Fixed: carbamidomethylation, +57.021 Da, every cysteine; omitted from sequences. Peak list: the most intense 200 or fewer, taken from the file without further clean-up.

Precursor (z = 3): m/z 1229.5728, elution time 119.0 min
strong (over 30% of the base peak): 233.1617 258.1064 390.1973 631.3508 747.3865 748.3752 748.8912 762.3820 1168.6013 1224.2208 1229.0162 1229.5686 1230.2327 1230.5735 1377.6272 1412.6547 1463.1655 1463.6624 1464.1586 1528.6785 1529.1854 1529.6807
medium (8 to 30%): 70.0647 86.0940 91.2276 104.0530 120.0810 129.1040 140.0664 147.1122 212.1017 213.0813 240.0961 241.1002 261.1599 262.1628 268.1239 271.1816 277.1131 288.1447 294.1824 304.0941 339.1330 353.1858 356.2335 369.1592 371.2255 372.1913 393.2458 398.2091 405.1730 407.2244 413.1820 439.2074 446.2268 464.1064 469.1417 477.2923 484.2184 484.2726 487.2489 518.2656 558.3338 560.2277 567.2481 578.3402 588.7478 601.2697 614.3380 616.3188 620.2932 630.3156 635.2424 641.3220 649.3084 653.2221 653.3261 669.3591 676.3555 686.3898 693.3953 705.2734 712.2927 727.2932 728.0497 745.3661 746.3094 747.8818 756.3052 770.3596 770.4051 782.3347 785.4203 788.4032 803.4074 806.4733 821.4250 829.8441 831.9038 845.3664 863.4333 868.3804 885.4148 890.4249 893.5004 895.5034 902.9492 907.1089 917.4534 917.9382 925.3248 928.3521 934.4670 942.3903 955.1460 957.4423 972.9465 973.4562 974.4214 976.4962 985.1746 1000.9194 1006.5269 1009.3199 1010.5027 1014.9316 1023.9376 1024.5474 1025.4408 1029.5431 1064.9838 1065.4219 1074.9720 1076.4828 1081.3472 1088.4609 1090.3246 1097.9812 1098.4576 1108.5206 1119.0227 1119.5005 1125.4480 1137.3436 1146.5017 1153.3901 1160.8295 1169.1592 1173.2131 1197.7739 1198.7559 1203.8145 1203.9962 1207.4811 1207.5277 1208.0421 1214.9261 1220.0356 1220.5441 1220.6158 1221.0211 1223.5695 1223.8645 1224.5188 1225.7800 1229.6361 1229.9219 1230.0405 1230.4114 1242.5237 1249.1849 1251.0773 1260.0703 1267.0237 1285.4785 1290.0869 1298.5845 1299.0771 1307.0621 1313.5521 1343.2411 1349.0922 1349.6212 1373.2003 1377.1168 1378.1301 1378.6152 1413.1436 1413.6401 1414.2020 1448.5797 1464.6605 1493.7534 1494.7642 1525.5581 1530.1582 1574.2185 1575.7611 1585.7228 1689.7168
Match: LFEQLMTAGTGVSDSPSMGDFPDLGSMSLQTAVFK plus a sodium ion in place of a proton (+21.982 Da), site not determined
Certainty: 40%
Neutral mass: 3685.697 Da
Fragment annotation: 70.06 = imm(P); 86.09 = imm(L/I); 104.05 = imm(M); 120.08 = imm(F); 147.11 = y1; 233.16 = a2; 261.16 = b2; 294.18 = y2; 372.19 = b3-H2O; 390.20 = b3; 393.25 = y3; 405.17 = internal FEQ; 518.27 = b4; 631.35 = b5; 676.36 = y6-NH3; 693.40 = y6; 745.37 = b6-NH3; 747.39 = y14++; 747.88 = y14++ isotope; 762.38 = b6; 806.47 = y7; 863.43 = b7; 893.50 = y8; 917.45 = b8-NH3; 917.94 = y17++; 934.47 = b8; 1006.53 = y9-H2O; 1024.55 = y9; 1119.02 = y21++; 1168.60 = y11; 1220.04 = y23++; 1220.54 = y23++ isotope; 1223.57 = precursor-H2O+++; 1229.57 = precursor+++; 1377.12 = y27++; 1377.63 = y27++ isotope; 1378.13 = y27++ 2nd isotope; 1412.65 = y28++; 1463.17 = y29++; 1463.66 = y29++ isotope; 1464.16 = y29++ 2nd isotope; 1464.66 = y29++ 3rd isotope; 1493.75 = y14; 1494.76 = y14 isotope; 1528.68 = y30++; 1529.19 = y30++ isotope; 1529.68 = y30++ 2nd isotope

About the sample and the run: The sample was taken from Haloferax mediterranei ATCC 33500. The protease used was trypsin. The spectra were recorded with CID fragmentation.